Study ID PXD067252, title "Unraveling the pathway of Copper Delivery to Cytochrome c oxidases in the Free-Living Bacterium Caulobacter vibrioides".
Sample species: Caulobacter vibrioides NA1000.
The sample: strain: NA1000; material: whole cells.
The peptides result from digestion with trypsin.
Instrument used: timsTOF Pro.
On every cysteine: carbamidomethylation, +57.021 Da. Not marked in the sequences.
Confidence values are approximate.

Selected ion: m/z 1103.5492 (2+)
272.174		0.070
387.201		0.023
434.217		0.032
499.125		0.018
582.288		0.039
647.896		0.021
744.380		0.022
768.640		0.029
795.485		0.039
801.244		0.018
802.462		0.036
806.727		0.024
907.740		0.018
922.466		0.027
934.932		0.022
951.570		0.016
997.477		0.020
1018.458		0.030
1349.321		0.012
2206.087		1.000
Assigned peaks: 272.174 [y2 +PR] | 387.201 [y3 +D] | 2206.087 [parent]
Possible sequences:
1. TSPYVNYLVGRPDNKDDPR, 0.60
2. other, 0.40